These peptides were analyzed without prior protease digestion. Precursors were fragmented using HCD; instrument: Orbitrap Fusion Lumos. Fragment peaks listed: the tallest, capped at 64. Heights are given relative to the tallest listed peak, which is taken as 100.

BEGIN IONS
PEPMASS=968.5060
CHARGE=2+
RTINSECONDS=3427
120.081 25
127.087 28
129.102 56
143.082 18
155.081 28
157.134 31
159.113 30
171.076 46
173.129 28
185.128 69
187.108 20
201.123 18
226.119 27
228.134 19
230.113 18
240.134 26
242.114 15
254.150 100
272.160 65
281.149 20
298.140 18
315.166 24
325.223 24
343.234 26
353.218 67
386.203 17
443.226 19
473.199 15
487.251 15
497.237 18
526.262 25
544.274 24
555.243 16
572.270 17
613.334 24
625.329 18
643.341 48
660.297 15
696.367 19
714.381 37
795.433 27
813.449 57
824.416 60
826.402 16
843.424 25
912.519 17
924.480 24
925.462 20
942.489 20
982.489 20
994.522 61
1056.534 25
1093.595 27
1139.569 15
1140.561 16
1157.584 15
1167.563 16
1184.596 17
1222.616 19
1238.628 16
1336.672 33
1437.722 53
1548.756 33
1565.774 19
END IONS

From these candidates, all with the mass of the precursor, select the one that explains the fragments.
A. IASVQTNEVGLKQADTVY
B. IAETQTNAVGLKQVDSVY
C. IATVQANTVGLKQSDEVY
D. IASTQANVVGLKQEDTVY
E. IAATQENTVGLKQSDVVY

Answer: A, IASVQTNEVGLKQADTVY. A count of matched b and y ions gives 12 for A, 2 for B, 3 for C, 3 for D and 2 for E.

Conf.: secure
Annotated peaks: 281.149 y2 | 824.416 y7 | 994.522 y9 | 1093.595 y10 | 1336.672 y12 | 1437.722 y13 | 1565.774 y14 | 185.128 b2 | 272.160 b3 | 714.381 b7 | 843.424 b8 | 942.489 b9 | 1548.756 y14-NH3 | 254.150 b3-H2O | 353.218 b4-H2O | 696.367 b7-H2O | 826.402 b8-NH3 | 924.480 b9-H2O | 925.462 b9-NH3 | 982.489 b10-NH3 | 157.134 a2 | 159.113 SV-CO internal | 173.129 TV-CO internal | 187.108 SV internal | 201.123 TV internal | 228.134 VQ internal | 230.113 QT internal | 315.166 SVQ internal | 386.203 ASVQ internal | 443.226 VQTN internal | 473.199 QTNE internal